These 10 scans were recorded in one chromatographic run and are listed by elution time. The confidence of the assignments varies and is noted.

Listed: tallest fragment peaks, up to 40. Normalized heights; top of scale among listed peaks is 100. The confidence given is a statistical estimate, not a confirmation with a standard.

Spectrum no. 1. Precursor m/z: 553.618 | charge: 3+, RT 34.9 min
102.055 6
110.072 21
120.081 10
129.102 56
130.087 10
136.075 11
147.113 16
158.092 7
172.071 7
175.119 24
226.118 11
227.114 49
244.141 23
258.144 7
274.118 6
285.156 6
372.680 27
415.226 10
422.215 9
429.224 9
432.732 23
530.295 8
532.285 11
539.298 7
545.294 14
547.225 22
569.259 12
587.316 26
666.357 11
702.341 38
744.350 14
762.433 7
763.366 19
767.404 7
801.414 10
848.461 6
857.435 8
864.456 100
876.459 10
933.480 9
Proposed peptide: NGLHHANLVDGPTGQK at M+1 (0.99)
Formula: C70H112N24O23
Matched intensity: 41%
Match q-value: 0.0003
Neutral mass: 1657.832 Da (M+1 peak)
Fragment ions:
| m/z | ion |
|---|---|
| 129.10 | y1-H2O |
| 702.34 | y7 |
| 372.68 | b7 2+ |
| 587.32 | y6 |
| 110.07 | immonium H |
| 147.11 | y1 |
| 744.35 | b7 |
| 130.09 | y1-NH3 |
| 801.41 | y8 |
| 415.23 | y4-H2O |
| 429.22 | b8 2+ |
| 422.22 | b4 |
| 530.30 | y5 |
| 857.44 | b8 |
| 258.14 | y2-NH3 |
| 172.07 | b2 |
| 285.16 | b3 |

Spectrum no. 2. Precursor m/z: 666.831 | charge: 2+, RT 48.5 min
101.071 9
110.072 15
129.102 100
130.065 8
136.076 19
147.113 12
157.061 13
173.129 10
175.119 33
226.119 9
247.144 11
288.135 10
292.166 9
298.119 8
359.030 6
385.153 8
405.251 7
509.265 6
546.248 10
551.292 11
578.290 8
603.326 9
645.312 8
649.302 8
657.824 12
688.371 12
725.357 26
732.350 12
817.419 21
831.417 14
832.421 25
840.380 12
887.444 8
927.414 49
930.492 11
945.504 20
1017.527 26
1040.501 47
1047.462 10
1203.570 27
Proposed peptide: KYISDFSQTSR at M+1 (0.99)
Formula: C58H90N16O20
Matched intensity: 38%
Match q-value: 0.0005
Neutral mass: 1331.647 Da (M+1 peak)
Fragment ions:
| m/z | ion |
|---|---|
| 927.41 | y8 |
| 1040.50 | y9 |
| 175.12 | y1 |
| 1203.57 | y10 |
| 725.36 | y6 |
| 136.08 | immonium Y |
| 657.82 | p-NH3 2+ |
| 840.38 | y7 |
| 101.07 | immonium Q |
| 292.17 | b2 |
| 578.29 | y5 |
| 405.25 | b3 |

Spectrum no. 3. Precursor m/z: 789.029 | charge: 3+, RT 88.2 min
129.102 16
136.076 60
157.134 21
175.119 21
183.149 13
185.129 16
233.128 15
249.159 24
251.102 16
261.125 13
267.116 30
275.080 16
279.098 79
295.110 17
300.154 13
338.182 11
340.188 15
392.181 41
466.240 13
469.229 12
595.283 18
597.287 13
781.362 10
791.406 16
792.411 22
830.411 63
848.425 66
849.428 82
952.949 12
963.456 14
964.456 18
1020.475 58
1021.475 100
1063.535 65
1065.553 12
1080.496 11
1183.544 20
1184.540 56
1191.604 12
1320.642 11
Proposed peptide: IADC[+57.0215]GGMPLEEQPGKVC[+57.0215]EAFR at M+1 (0.90)
Formula: C99H158N28O33S3
Matched intensity: 26%
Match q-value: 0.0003
Neutral mass: 2364.065 Da (M+1 peak)
Fragment ions:
| m/z | ion |
|---|---|
| 1063.54 | y9 |
| 830.41 | y14 2+ |
| 175.12 | y1 |
| 157.13 | a2 |
| 185.13 | b2 |
| 275.08 | int(C[+57.0215]GG) |
| 340.19 | int(PLE) |
| 597.29 | int(PLEEQ) |
| 300.15 | b3 |
| 1191.60 | y10 |
| 469.23 | int(PLEE) |
| 952.95 | y17 2+ |
| 1320.64 | y11 |
| 781.36 | y6 |

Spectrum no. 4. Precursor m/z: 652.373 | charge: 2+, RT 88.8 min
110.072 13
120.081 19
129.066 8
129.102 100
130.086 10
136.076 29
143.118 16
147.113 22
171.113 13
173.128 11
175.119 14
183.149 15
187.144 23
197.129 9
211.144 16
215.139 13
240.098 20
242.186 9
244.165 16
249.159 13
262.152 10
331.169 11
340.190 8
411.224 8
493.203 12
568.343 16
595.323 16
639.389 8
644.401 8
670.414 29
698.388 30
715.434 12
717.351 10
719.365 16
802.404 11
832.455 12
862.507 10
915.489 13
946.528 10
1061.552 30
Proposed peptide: IKDFEPLEALK at M+1 (0.99)
Formula: C61H99N13O18
Matched intensity: 39%
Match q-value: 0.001
Neutral mass: 1302.731 Da (M+1 peak)
Fragment ions:
| m/z | ion |
|---|---|
| 129.10 | y1-H2O |
| 1061.55 | y9 |
| 670.41 | y6 |
| 147.11 | y1 |
| 120.08 | immonium F |
| 595.32 | y10 2+ |
| 946.53 | y8 |
| 130.09 | y1-NH3 |
| 242.19 | b2 |
| 340.19 | b3-NH3 |
| 411.22 | int(PLEA) |

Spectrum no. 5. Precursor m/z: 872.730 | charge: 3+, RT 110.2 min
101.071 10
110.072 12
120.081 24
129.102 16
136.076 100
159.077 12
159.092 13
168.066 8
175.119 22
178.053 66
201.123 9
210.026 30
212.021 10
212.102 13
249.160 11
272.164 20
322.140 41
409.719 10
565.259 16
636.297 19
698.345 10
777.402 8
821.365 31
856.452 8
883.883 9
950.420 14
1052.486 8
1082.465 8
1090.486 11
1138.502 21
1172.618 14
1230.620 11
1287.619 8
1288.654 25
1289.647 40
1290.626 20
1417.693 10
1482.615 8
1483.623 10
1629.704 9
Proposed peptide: TGYIGGLWHFTNESTEGQAC[+57.0215]VMR at M+2 (0.99)
Formula: C113H168N32O36S2
Matched intensity: 45%
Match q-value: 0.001
Neutral mass: 2615.168 Da (M+2 peak)
Fragment ions:
| m/z | ion |
|---|---|
| 136.08 | immonium Y |
| 322.14 | b3 |
| 120.08 | immonium F |
| 175.12 | y1 |
| 1138.50 | y10 |
| 636.30 | y5 |
| 565.26 | y4 |
| 950.42 | y8 |
| 159.09 | immonium W |
| 110.07 | immonium H |
| 159.08 | b2 |
| 1090.49 | y19 2+ |
| 101.07 | immonium Q |
| 1629.70 | y14 |
| 883.88 | y15 2+ |

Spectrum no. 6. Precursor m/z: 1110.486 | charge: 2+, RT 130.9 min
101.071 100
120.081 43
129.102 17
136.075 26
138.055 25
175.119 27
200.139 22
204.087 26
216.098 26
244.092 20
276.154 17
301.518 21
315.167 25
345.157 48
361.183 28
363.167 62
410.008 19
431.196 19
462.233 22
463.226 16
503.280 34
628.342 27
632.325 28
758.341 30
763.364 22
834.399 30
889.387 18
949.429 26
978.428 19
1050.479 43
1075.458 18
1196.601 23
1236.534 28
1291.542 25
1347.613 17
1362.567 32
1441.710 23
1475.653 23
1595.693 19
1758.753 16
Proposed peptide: FSQVYDDQWTDAMENLEK at M+1 (0.99)
Formula: C97H139N23O35S
Matched intensity: 53%
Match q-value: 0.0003
Neutral mass: 2218.957 Da (M+1 peak)
Fragment ions:
| m/z | ion |
|---|---|
| 101.07 | immonium Q |
| 363.17 | b3 |
| 345.16 | b3-H2O |
| 1050.48 | y9 |
| 120.08 | immonium F |
| 503.28 | y4 |
| 834.40 | y7 |
| 632.33 | y5 |
| 216.10 | int(SQ) |
| 949.43 | y8 |
| 136.08 | immonium Y |
| 315.17 | int(SQV) |
| 763.36 | y6 |
| 462.23 | b4 |
| 244.09 | int(DQ) |
| 129.10 | y1-H2O |
| 276.15 | y2 |

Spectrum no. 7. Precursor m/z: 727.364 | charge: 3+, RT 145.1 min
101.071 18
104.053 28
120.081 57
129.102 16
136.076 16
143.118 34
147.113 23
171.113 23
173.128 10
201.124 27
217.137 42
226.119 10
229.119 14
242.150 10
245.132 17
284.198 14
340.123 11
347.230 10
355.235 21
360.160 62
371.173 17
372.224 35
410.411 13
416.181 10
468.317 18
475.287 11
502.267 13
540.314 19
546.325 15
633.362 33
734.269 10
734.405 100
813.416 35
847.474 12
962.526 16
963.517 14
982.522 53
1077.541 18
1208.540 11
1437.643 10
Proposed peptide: GILSMIQNNMDDITSAQTVK at M+1 (0.95)
Formula: C90H155N25O33S2
Matched intensity: 40%
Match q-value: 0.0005
Neutral mass: 2179.070 Da (M+1 peak)
Fragment ions:
| m/z | ion |
|---|---|
| 734.41 | y7 |
| 143.12 | a2 |
| 633.36 | y6 |
| 104.05 | immonium M |
| 147.11 | y1 |
| 171.11 | b2 |
| 101.07 | immonium Q |
| 1077.54 | y10 |
| 962.53 | y9 |
| 129.10 | y1-H2O |
| 546.33 | y5 |
| 284.20 | b3 |
| 502.27 | b5 |
| 475.29 | y4 |
| 347.23 | y3 |

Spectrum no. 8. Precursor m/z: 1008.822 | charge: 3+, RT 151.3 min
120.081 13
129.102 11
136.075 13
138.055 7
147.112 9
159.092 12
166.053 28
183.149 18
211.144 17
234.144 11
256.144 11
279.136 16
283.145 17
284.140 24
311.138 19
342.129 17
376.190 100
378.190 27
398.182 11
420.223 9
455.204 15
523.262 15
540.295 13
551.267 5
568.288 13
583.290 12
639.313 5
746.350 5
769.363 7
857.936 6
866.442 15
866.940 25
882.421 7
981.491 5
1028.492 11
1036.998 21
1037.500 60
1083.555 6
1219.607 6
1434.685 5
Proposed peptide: YFAPWNGIPEDPVTGSAHTVLADYWSK at M+3 (0.80); else YFAPWN[+0.9840]GIPEDPVTGSAHTVLADYWSK at M+2 (0.10)
Neutral mass: 3023.444 Da (M+3 peak)
Fragment ions for the leading candidate:
| m/z | ion |
|---|---|
| 1037.50 | y19 2+ 13C |
| 866.94 | y16 2+ 13C |
| 1037.00 | y19 2+ |
| 311.14 | b2 |
| 283.15 | a2 |
| 342.13 | int(PED) |
| 455.20 | int(PWNG) |
| 866.44 | y16 2+ |
| 568.29 | int(PWNGI) |
| 120.08 | immonium F |
| 136.08 | immonium Y |
| 583.29 | y4 |
| 159.09 | immonium W |
| 398.18 | int(PWN) |
| 129.10 | y1-H2O |
| 1028.49 | b9-H2O |
| 234.14 | y2 |
| 147.11 | y1 |
| 420.22 | y3 |
| 769.36 | y6 |
| 882.42 | y7 |
| 1219.61 | y10 |
| 857.94 | y16-NH3 2+ |
| 1434.69 | y13 |
| 981.49 | y8 |

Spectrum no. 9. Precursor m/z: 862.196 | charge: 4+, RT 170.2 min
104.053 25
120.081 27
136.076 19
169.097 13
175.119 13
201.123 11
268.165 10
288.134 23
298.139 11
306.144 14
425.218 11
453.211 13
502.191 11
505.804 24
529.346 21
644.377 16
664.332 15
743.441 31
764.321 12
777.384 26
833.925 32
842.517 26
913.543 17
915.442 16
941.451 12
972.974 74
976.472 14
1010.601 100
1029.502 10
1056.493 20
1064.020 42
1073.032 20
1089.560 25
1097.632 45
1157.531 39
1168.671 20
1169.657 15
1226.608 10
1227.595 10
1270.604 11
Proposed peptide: RDDDYVVLIHTPELYDLSMASPAVVDQLLR at M+2 (0.99)
Formula: C153H243N39O49S
Matched intensity: 75%
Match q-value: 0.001
Neutral mass: 3444.755 Da (M+2 peak)
Fragment ions:
| m/z | ion |
|---|---|
| 1010.60 | y9 |
| 972.97 | b16 2+ |
| 1097.63 | y10 |
| 1064.02 | b18-H2O 2+ |
| 833.93 | b14 2+ |
| 743.44 | y6 |
| 842.52 | y7 |
| 777.38 | b13 2+ |
| 1089.56 | b9 |
| 104.05 | immonium M |
| 505.80 | y9 2+ |
| 529.35 | y4 |
| 1073.03 | b18 2+ |
| 1168.67 | y11 |
| 136.08 | immonium Y |
| 913.54 | y8 |
| 644.38 | y5 |
| 664.33 | b11 2+ |
| 976.47 | b8 |
| 169.10 | int(PA) |
| 175.12 | y1 |
| 764.32 | b6 |
| 502.19 | b4 |
| 201.12 | int(LS) |
| 1029.50 | b17 2+ |
| 268.17 | int(PAV) |
| 1226.61 | b10 |

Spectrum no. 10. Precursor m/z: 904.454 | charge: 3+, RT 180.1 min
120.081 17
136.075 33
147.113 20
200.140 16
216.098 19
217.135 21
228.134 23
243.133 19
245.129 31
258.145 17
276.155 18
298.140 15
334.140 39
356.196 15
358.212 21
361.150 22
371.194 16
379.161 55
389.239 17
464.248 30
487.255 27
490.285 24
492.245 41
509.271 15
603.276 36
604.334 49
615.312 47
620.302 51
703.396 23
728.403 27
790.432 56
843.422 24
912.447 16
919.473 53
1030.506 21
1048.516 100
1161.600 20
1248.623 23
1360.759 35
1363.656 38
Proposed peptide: YTNLQPFLEQIDSIEESVNTLEK at M+1 (0.98)
Formula: C120H188N28O43
Matched intensity: 84%
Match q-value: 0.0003
Neutral mass: 2710.340 Da (M+1 peak)
Fragment ions:
| m/z | ion |
|---|---|
| 1048.52 | y9 |
| 790.43 | y7 |
| 379.16 | b3 |
| 919.47 | y8 |
| 620.30 | b5 |
| 604.33 | y5 |
| 615.31 | int(PFLEQ) |
| 492.25 | b4 |
| 1363.66 | y12 |
| 603.28 | b5-NH3 |
| 136.08 | immonium Y |
| 245.13 | int(PF) |
| 464.25 | a4 |
| 487.26 | int(PFLE) |
| 490.29 | y4 |
| 1248.62 | y11 |
| 703.40 | y6 |
| 228.13 | int(NL) |
| 361.15 | b3-H2O |
| 217.14 | int(PF-CO) |
| 1030.51 | y9-H2O |
| 358.21 | int(PFL) |
| 147.11 | y1 |
| 1161.60 | y10 |
| 243.13 | int(LE) |
| 216.10 | int(TN) |
| 276.16 | y2 |
| 120.08 | immonium F |
| 389.24 | y3 |
| 258.15 | y2-H2O |
| 200.14 | int(NL-CO) |
| 371.19 | int(LEQ) |

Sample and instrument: The sample derives from Dreissena rostriformis bugensis. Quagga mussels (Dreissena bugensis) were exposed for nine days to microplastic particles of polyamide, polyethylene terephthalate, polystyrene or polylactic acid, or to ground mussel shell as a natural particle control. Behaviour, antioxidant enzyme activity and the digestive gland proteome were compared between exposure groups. Sample conditions: material: digestive gland. Proteolysis was carried out with trypsin. Tandem mass spectra were obtained on Q Exactive HF-X.